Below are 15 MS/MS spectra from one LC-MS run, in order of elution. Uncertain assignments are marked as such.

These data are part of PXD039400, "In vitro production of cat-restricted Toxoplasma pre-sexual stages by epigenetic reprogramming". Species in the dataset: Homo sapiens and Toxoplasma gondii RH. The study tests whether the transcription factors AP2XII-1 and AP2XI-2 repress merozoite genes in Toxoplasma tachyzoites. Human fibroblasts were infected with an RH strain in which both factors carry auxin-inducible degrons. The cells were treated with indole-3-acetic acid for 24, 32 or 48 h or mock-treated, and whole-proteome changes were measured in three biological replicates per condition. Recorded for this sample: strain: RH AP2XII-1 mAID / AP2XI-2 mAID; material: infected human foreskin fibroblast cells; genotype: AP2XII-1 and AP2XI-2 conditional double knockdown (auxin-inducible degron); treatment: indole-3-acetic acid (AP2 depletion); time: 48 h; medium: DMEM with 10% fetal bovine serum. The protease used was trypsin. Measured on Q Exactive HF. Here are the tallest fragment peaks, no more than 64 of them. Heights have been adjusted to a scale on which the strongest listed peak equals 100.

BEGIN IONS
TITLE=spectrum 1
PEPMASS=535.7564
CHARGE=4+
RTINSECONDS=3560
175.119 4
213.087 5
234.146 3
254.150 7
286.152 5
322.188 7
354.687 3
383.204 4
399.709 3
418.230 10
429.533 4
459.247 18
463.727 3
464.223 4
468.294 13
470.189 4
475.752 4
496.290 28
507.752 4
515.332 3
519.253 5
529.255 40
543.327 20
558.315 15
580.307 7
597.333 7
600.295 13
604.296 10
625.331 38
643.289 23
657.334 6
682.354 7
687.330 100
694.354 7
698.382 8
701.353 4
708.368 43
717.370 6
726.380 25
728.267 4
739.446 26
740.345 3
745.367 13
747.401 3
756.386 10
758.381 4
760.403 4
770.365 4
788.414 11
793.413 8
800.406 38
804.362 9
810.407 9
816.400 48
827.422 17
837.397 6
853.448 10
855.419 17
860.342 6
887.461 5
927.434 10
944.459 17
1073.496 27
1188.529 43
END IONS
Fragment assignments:
| m/z | ion |
|---|---|
| 175.119 | y1+ |
| 322.188 | y2+ |
| 459.247 | y3+ |
| 558.315 | y4+ |
| 816.400 | y6+ |
| 944.459 | y7+ |
| 1073.496 | y8+ |
| 1188.529 | y9+ |
| 643.289 | y10++ |
| 286.152 | b2+ |
| 383.204 | b3+ |
| 496.290 | b4+ |
| 625.331 | b5+ |
| 726.380 | b6+ |
| 855.419 | b7+ |
| 927.434 | y7-NH3+ |
| 463.727 | y7-H2O++ |
| 464.223 | y7-NH3++ |
| 708.368 | b6-H2O+ |
| 354.687 | b6-H2O++ |
| 468.294 | a4+ |
| 597.333 | a5+ |
| 698.382 | a6+ |
| 827.422 | a7+ |
| 213.087 | int PD |
| 470.189 | int PDEQ |
Candidate: REPLETEPDEQEEVHFR
Assignment confidence: almost certain
Close rivals: none
Elemental formula: C91H138N26O34
Protein: Dense granule protein 7 (GRA7, O00933)
Order not shown by the fragments: R1-E2

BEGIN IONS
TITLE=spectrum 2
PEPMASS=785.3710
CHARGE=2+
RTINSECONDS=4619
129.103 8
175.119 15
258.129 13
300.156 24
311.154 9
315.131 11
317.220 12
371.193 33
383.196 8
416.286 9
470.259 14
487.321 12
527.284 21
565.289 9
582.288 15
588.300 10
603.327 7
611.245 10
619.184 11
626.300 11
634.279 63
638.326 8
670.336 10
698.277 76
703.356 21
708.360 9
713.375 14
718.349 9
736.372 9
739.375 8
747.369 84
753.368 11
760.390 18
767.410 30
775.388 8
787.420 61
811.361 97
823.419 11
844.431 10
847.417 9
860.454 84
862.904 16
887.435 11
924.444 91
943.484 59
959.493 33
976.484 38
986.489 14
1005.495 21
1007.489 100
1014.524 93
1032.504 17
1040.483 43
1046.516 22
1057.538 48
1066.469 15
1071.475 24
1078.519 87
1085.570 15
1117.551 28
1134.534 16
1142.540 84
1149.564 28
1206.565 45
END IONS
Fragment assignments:
| m/z | ion |
|---|---|
| 175.119 | y1+ |
| 611.245 | y5+ |
| 698.277 | y6+ |
| 811.361 | y7+ |
| 924.444 | y8+ |
| 1071.475 | y9+ |
| 300.156 | b3+ |
| 959.493 | b10+ |
| 1046.516 | b11+ |
| 634.279 | y6-CH4SO+ |
| 1007.489 | y9-CH4SO+ |
| 1078.519 | y10-CH4SO+ |
| 1149.564 | y11-CH4SO+ |
| 582.288 | b7-CH4SO+ |
| 753.368 | prec-CH4SO++ |
| 315.131 | int GEGA |
Candidate: IGEGAAM(ox)LLSSSM(ox)DR
Assignment confidence: almost certain
Close rivals: none
Elemental formula: C62H108N18O25S2
Protein: Pre-mRNA-processing factor 19 (BN1205_011390, B9PV36)
Order not shown by the fragments: I1-E3, G4-A6, S12-D14

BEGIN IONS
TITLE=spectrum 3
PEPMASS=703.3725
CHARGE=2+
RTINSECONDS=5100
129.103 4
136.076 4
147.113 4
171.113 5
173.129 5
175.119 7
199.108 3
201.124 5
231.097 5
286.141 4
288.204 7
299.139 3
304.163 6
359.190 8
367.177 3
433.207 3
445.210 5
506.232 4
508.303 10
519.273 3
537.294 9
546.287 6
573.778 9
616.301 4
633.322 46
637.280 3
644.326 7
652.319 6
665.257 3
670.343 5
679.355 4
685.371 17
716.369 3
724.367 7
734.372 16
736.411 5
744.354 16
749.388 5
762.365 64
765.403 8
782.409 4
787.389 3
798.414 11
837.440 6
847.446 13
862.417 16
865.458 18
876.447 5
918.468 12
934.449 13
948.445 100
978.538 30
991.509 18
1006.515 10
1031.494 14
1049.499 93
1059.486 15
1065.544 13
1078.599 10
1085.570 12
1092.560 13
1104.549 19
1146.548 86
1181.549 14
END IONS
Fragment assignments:
| m/z | ion |
|---|---|
| 175.119 | y1+ |
| 508.303 | y4+ |
| 736.411 | y6+ |
| 865.458 | y7+ |
| 978.538 | y8+ |
| 286.141 | b3+ |
| 670.343 | b7+ |
| 847.446 | y7-H2O+ |
Candidate: VDAAALELDHVPR
Assignment confidence: highly likely
Close rivals: none
Elemental formula: C61H100N18O20
Protein: Uncharacterized protein (BN1205_039180, V4YMM4)
Order not shown by the fragments: V1-A3, L8-D9, H10-P12

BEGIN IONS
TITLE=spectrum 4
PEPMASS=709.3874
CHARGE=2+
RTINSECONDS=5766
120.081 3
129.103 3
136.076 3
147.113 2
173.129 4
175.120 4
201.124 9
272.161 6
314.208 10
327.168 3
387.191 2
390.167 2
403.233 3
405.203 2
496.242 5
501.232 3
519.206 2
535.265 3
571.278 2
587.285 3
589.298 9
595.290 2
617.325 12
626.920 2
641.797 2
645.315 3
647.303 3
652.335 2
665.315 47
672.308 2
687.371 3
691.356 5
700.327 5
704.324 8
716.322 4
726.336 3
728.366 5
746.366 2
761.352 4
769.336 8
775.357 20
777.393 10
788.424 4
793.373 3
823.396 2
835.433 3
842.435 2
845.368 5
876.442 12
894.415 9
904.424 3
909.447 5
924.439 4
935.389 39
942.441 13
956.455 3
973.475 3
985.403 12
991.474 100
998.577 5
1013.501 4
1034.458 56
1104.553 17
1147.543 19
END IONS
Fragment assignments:
| m/z | ion |
|---|---|
| 147.113 | y1+ |
| 405.203 | y3+ |
| 665.315 | y5+ |
| 793.373 | y6+ |
| 894.415 | y7+ |
| 991.474 | y8+ |
| 496.242 | y8++ |
| 1104.553 | y9+ |
| 201.124 | b2+ |
| 314.208 | b3+ |
| 129.103 | y1-H2O+ |
| 387.191 | y3-H2O+ |
| 647.303 | y5-H2O+ |
| 775.357 | y6-H2O+ |
| 173.129 | a2+ |
| 327.168 | int PTQ |
| 390.167 | int PYE |
| 519.206 | int PYEE |
| 587.285 | int PTQPY |
| 716.322 | int PTQPYE |
| 136.076 | imm Y |
Candidate: SLIIPTQPYEEK
Assignment confidence: almost certain
Close rivals: none
Elemental formula: C65H104N14O21
Protein: RuvB-like helicase (BN1205_082720, B9PTV9)
Order not shown by the fragments: S1-L2, P8-Y9

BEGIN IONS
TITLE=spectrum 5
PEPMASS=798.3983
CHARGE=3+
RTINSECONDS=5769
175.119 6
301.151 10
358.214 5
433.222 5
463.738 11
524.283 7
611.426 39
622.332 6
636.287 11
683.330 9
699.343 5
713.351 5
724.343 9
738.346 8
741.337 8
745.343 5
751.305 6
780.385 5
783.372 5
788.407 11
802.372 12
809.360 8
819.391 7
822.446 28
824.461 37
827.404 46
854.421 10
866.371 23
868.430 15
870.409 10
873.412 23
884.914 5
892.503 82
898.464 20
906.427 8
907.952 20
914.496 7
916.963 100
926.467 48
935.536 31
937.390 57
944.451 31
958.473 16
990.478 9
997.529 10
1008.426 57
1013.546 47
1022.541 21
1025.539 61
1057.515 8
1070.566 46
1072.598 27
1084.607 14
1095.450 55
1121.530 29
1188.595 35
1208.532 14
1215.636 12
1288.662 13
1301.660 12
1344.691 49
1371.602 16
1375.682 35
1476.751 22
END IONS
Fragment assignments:
| m/z | ion |
|---|---|
| 175.119 | y1+ |
| 524.283 | y4+ |
| 822.446 | y7+ |
| 935.536 | y8+ |
| 1072.598 | y9+ |
| 1288.662 | y11+ |
| 1375.682 | y12+ |
| 1476.751 | y13+ |
| 868.430 | y16++ |
| 916.963 | y17++ |
| 990.478 | y18++ |
| 301.151 | b3+ |
| 745.343 | b7+ |
| 907.952 | y17-H2O++ |
Candidate: NSVIM(ox)PSTATSSEHLAQVYSVR
Assignment confidence: almost certain
Close rivals: none
Elemental formula: C101H165N29O36S
Protein: SAG-related sequence SRS44 (BN1205_081610, B9QEX1)
Order not shown by the fragments: N1-V3, T8-A9, S12-E13, A16-V18, Y19-V21

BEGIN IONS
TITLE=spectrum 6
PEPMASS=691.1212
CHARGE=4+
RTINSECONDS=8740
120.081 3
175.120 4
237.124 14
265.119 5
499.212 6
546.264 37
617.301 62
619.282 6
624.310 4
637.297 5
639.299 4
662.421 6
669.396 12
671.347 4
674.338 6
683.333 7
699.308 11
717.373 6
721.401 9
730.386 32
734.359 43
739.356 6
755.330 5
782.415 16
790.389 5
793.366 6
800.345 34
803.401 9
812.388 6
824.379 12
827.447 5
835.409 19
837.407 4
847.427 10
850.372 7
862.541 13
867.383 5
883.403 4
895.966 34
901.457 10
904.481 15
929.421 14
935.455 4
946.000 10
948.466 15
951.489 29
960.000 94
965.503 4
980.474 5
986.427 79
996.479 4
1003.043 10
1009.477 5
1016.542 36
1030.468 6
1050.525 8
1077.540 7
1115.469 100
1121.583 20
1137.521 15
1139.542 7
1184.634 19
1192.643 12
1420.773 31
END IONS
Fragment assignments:
| m/z | ion |
|---|---|
| 175.120 | y1+ |
| 546.264 | y5+ |
| 617.301 | y6+ |
| 730.386 | y7+ |
| 671.347 | y13++ |
| 669.396 | b7+ |
| 1420.773 | b14+ |
| 895.966 | b18++ |
| 960.000 | b19++ |
| 1016.542 | b20++ |
| 265.119 | y5-NH3++ |
| 951.489 | b19-NH3++ |
Candidate: KLVGAEAISSIDVHPSGEQIIAGAENR
Assignment confidence: highly likely
Close rivals: none
Elemental formula: C118H197N35O41
Order not shown by the fragments: K1-A7, I8-H14, P15-E18, G23-N26

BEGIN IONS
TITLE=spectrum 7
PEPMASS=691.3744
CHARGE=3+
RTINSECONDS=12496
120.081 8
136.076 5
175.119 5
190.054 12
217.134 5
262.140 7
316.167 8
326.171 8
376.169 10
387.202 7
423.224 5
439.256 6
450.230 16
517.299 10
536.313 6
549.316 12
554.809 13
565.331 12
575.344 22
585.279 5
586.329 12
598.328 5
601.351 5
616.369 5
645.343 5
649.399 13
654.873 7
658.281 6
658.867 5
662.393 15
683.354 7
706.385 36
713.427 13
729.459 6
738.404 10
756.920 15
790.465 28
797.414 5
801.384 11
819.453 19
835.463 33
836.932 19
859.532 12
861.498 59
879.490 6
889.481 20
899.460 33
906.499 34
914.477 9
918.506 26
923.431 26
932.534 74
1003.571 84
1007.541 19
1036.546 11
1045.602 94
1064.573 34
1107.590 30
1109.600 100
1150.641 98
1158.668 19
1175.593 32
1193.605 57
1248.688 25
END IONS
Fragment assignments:
| m/z | ion |
|---|---|
| 175.119 | y1+ |
| 899.460 | y7+ |
| 450.230 | y7++ |
| 1109.600 | y9+ |
| 879.490 | y15++ |
| 601.351 | y5-CH4SO+ |
| 738.404 | y6-CH4SO+ |
| 835.463 | y7-CH4SO+ |
| 1045.602 | y9-CH4SO+ |
Candidate: EANPPVEILPLPHM(ox)MVLR
Assignment confidence: less likely
Close rivals: EANPPVEILPLPHMM(ox)VLR (less likely)
Another precursor seems to contribute: MPFAAAQLGLGFR (2+, m/z 689.87): b3+ 376.169, y5+ 549.316, y8+ 861.498, y9+ 932.534, y10+ 1003.571, y11+ 1150.641

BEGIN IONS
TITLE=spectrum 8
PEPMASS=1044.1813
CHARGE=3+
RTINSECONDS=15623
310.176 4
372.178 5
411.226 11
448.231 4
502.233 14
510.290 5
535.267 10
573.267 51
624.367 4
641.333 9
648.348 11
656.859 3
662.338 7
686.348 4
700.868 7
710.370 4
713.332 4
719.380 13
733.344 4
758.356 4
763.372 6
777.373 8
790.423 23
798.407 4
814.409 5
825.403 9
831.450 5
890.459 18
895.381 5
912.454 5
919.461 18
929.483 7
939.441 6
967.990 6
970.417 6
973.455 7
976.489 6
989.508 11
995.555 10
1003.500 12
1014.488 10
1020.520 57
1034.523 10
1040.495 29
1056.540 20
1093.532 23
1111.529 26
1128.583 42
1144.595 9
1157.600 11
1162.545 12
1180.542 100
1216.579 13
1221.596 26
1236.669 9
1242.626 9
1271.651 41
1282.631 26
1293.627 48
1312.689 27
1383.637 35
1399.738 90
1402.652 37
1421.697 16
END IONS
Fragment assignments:
| m/z | ion |
|---|---|
| 448.231 | y3+ |
| 535.267 | y4+ |
| 648.348 | y5+ |
| 719.380 | y6+ |
| 790.423 | y7+ |
| 919.461 | y8+ |
| 1020.520 | y9+ |
| 1180.542 | y10+ |
| 1293.627 | y11+ |
| 1421.697 | y12+ |
| 372.178 | b3+ |
| 1282.631 | b12+ |
| 763.372 | b15++ |
| 1003.500 | y9-NH3+ |
| 1162.545 | y10-H2O+ |
| 825.403 | b8-NH3+ |
Candidate: LEELAANTHGFVGADLAQLC(cam)TEAALSC(cam)IR
Assignment confidence: highly likely
Close rivals: none
Elemental formula: C133H216N38O45S2
Order not shown by the fragments: L1-E3, L4-V12, G13-D15, L16-A17, C27-R29

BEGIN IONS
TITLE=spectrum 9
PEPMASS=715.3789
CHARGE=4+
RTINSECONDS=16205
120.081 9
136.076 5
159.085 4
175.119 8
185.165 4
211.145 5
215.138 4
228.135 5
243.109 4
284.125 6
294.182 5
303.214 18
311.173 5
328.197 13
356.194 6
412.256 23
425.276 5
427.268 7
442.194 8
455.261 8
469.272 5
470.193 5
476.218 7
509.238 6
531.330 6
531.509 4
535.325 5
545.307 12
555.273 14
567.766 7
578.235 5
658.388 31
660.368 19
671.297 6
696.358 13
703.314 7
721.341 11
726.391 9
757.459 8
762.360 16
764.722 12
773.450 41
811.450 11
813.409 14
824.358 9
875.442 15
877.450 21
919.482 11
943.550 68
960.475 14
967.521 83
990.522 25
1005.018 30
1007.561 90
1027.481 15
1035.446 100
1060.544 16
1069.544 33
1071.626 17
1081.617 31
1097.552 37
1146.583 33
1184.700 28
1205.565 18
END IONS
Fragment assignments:
| m/z | ion |
|---|---|
| 175.119 | y1+ |
| 303.214 | y2+ |
| 531.330 | y4+ |
| 660.368 | y5+ |
| 773.450 | y6+ |
| 943.550 | y8+ |
| 1071.626 | y9+ |
| 1184.700 | y10+ |
| 1097.552 | y19++ |
| 243.109 | b4+ |
| 356.194 | b5+ |
| 455.261 | b6+ |
| 328.197 | a5+ |
| 427.268 | a6+ |
| 228.135 | int GGI |
| 284.125 | int PGE |
| 412.256 | int LQGI |
| 509.238 | int LEEH |
Candidate: GAGGIVLPGEADLEEHELQGILELDKR
Assignment confidence: highly likely
Close rivals: none
Elemental formula: C124H204N34O43
Protein: AP2 domain transcription factor AP2VIII-2 (BN1205_022535, V4Z6Q7)
Order not shown by the fragments: G1-G4, L7-P8, G9-E17, G20-I21, L24-D25

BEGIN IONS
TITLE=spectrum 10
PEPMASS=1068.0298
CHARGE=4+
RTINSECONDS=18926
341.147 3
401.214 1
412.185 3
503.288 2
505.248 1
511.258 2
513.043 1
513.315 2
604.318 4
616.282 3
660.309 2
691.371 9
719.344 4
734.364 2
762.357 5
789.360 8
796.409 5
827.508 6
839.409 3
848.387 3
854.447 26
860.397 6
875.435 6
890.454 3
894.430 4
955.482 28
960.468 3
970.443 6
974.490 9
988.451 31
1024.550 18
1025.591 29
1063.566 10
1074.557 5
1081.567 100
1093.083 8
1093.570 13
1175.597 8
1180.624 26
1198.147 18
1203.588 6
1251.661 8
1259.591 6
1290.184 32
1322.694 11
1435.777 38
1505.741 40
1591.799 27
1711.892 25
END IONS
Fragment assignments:
| m/z | ion |
|---|---|
| 827.508 | y7+ |
| 1074.557 | y9+ |
| 1322.694 | y11+ |
| 1435.777 | y12+ |
| 1093.083 | y19++ |
| 1198.147 | y21++ |
| 1290.184 | y23++ |
| 1505.741 | y27++ |
| 660.309 | b7+ |
| 789.360 | b8+ |
| 860.397 | b9+ |
| 988.451 | b10+ |
| 970.443 | b10-H2O+ |
Candidate: HPEAPAGEAQPSSPSSC(cam)PSPLPSSLDHILFTSC(cam)PPVLVFR
Assignment confidence: highly likely
Close rivals: none
Elemental formula: C189H290N50O59S2
Order not shown by the fragments: H1-G7, P11-S13, P14-C17, P18-S19, P20-L21, P22-I28, F30-T31, S32-C33, P34-R40

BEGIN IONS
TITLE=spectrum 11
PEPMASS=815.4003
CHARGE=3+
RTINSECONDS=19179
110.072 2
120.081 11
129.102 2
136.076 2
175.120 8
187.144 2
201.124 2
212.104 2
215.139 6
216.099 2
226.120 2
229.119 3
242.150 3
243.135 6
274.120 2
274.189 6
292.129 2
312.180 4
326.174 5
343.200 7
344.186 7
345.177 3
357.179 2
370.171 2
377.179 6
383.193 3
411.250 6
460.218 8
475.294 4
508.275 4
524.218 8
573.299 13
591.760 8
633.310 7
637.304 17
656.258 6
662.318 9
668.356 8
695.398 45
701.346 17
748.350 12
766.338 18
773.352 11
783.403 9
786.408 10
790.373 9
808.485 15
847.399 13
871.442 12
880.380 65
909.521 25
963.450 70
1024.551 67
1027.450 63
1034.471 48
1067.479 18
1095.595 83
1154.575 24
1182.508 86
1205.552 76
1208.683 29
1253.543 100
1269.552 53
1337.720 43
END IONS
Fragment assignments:
| m/z | ion |
|---|---|
| 175.120 | y1+ |
| 377.179 | y3+ |
| 524.218 | y4+ |
| 637.304 | y5+ |
| 766.338 | y6+ |
| 880.380 | y7+ |
| 1027.450 | y8+ |
| 1269.552 | y11+ |
| 243.135 | b2+ |
| 344.186 | b3+ |
| 460.218 | y4-CH4SO+ |
| 573.299 | y5-CH4SO+ |
| 963.450 | y8-CH4SO+ |
| 1205.552 | y11-CH4SO+ |
| 326.174 | b3-H2O+ |
| 668.356 | b6-H2O+ |
| 215.139 | a2+ |
| 274.120 | int FSG-H2O |
| 292.129 | int FSG |
| 343.200 | int TLQ |
| 357.179 | int NEL |
| 120.081 | imm F |
Candidate: LETLQTVFSGVGNAFNELM(ox)SDR
Assignment confidence: highly likely
Close rivals: none
Elemental formula: C105H166N28O37S
Protein: ATPase, AAA family domain-containing protein (BN1205_062690, B6KM09)
Order not shown by the fragments: L1-E2, L4-V11, G12-A14, S20-D21

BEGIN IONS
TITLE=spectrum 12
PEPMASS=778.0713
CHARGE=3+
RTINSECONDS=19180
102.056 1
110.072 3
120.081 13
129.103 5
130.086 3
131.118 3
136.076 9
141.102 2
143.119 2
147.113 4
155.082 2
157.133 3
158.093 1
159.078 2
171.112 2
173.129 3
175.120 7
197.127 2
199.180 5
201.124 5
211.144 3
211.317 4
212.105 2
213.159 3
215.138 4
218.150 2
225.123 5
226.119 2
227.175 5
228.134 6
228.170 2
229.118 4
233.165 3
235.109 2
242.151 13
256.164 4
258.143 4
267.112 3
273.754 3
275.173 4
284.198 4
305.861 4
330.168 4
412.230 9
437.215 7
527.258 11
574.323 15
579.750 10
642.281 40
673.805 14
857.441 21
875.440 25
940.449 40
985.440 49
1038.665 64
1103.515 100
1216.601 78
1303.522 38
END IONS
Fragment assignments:
| m/z | ion |
|---|---|
| 147.113 | y1+ |
| 275.173 | y2+ |
| 412.230 | y3+ |
| 527.258 | y4+ |
| 642.281 | y5+ |
| 940.449 | y8+ |
| 1103.515 | y9+ |
| 1216.601 | y10+ |
| 242.151 | b2+ |
| 129.103 | y1-H2O+ |
| 130.086 | y1-NH3+ |
| 258.143 | y2-NH3+ |
| 225.123 | b2-NH3+ |
| 143.119 | int LG-CO |
| 171.112 | int LG |
| 197.127 | int IT-H2O |
| 199.180 | int II-CO |
| 201.124 | int DI-CO |
| 215.138 | int IT |
| 227.175 | int II |
| 229.118 | int DI |
| 284.198 | int LGI |
| 330.168 | int DIT |
| 110.072 | imm H |
| 120.081 | imm F |
| 136.076 | imm Y |
Candidate: LQFDITDLGIIYNALDDHQK
Assignment confidence: highly likely
Close rivals: none
Elemental formula: C105H162N26O34
Protein: COPI associated protein, putative (BN1205_073890, B9PKM9)
Order not shown by the fragments: L1-Q2, F3-I10, N13-L15

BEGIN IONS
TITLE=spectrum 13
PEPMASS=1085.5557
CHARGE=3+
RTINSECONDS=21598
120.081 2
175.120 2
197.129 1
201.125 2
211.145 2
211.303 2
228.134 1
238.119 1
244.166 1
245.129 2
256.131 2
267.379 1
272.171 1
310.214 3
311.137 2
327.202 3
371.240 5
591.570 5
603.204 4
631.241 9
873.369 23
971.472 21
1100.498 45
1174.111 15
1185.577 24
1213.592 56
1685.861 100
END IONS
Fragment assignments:
| m/z | ion |
|---|---|
| 175.120 | y1+ |
| 371.240 | y3+ |
| 971.472 | y8+ |
| 1213.592 | y10+ |
| 1685.861 | y14+ |
| 228.134 | int LN |
Candidate: MSDEAVLELNIPTGVPLVYELDEDLQPVR
Assignment confidence: about even
Close rivals: none

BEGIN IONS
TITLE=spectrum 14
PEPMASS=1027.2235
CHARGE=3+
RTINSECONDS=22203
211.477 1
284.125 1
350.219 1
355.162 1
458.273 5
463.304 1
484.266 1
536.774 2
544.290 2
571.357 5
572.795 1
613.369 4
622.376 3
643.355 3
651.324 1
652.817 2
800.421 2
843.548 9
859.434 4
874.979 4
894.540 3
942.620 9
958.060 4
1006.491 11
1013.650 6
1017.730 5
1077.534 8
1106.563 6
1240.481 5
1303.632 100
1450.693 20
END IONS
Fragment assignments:
| m/z | ion |
|---|---|
| 544.290 | y5+ |
| 643.355 | y6+ |
| 859.434 | y8+ |
| 1006.491 | y9+ |
| 1077.534 | y10+ |
| 1303.632 | y12+ |
| 1450.693 | y13+ |
| 350.219 | b3+ |
| 463.304 | b4+ |
| 843.548 | b8+ |
| 942.620 | b9+ |
| 1013.650 | b10+ |
| 622.376 | b12++ |
| 613.369 | b12-H2O++ |
Candidate: VIHILGPLVAETLVSSFPEAFTDVSQGPR
Assignment confidence: highly likely
Close rivals: none
Elemental formula: C141H223N35O42
Protein: Putative transmembrane protein (BN1205_096980, B6K8Y3)
Order not shown by the fragments: V1-H3, L5-L8, E11-T12, L13-S16, P18-E19, T22-D23, S25-R29

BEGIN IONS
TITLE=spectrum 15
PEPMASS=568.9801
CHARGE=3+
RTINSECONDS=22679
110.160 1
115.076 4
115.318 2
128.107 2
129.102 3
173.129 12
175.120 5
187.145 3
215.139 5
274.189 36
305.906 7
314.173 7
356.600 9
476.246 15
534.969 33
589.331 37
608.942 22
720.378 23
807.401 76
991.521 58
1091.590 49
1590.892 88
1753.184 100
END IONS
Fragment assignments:
| m/z | ion |
|---|---|
| 175.120 | y1+ |
| 274.189 | y2+ |
| 476.246 | y4+ |
| 589.331 | y5+ |
| 720.378 | y6+ |
| 807.401 | y7+ |
| 991.521 | y9+ |
| 173.129 | a2+ |
| 187.145 | int IT-CO |
| 215.139 | int IT |
| 314.173 | int LAE |
Candidate: SITLAEVALSMISDVR
Assignment confidence: highly likely
Close rivals: none
Elemental formula: C73H129N19O25S
Protein: Signal peptidase (BN1205_031760, B9QND8)
Order not shown by the fragments: S1-V7, A8-L9, S13-D14